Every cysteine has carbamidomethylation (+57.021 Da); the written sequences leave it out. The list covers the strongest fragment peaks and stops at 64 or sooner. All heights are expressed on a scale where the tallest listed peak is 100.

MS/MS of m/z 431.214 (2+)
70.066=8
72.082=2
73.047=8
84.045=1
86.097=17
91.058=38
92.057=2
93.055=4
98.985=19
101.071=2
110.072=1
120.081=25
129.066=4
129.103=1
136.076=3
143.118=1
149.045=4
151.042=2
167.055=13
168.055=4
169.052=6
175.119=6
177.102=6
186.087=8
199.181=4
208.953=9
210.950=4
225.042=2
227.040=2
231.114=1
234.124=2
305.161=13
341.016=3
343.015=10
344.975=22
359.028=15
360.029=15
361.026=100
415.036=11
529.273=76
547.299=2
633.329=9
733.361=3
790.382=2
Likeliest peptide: AGGFPGAER, 0.99
Cleavages seen: 5 of 8 | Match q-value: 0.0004 | Measured neutral mass: 860.413 Da
Peak identities: [(529.273, "y5"), (120.081, "Imm-F"), (186.087, "b3"), (70.066, "Imm-P"), (175.119, "y1"), (129.066, "b2"), (733.361, "y7"), (790.382, "y8"), (101.071, "a2"), (84.045, "Imm-E-H2O")]

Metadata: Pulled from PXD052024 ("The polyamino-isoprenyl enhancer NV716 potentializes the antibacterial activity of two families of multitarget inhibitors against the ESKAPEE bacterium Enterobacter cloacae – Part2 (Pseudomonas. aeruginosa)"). In terms of species, the sample is from Pseudomonas aeruginosa BWHPSA046. Sample conditions: strain: PAO1; material: total cell lysate; extract: streptavidin enrichment of desthiobiotin-clicked proteins. The protease used was trypsin. The peptides were measured on Q Exactive Plus. Fragment peaks have been charge-reduced to 1+ wherever their charge could be determined.